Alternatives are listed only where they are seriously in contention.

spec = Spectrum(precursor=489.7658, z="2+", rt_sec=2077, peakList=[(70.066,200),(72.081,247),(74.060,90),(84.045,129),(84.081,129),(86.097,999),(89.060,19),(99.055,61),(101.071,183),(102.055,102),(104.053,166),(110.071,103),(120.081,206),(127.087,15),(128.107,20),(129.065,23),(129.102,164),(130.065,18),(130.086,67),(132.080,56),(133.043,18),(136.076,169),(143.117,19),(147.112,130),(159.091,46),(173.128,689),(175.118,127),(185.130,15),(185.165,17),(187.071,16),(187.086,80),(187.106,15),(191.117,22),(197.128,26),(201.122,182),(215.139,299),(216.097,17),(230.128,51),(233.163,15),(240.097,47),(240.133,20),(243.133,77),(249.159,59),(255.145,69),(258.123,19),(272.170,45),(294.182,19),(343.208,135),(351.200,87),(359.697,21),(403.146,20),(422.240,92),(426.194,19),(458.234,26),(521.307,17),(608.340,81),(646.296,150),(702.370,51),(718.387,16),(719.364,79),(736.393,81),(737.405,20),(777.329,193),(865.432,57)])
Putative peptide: LEQSVAGFK
Match confidence: very strong
Molecular formula: C44H71N11O14 | Calculated mass: 977.5182 Da | Precursor mass error: -1.2 ppm | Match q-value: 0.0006 | Source protein: ATP synthase subunit beta (PANT1444_LOCUS20575, A0A7S0I4T9) | Position in protein: 451-459 | Cleavage: one end was not made by the enzyme | Residues the ladder does not order: none
Ion assignments: 86.10 imm(L/I), 215.14 a2+, 72.08 imm(V), 120.08 imm(F), 101.07 imm(Q), 129.10 y1-H2O+, 147.11 y1+, 84.05 imm(E-H2O), 84.08 imm(K-NH3), 102.06 imm(E), 422.24 y4+, 351.20 y3+, 608.34 y6+, 736.39 y7+, 719.36 y7-NH3+, 243.13 b2+, 130.09 y1-NH3+, 865.43 y8+, 359.70 y7-H2O++, 294.18 y2+, 521.31 y5+, 718.39 y7-H2O+

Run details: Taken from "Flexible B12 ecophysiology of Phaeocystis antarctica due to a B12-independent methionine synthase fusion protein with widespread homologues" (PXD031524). Organism of origin: Phaeocystis antarctica. Enzyme used for proteolysis: trypsin. Spectra were acquired on Q Exactive.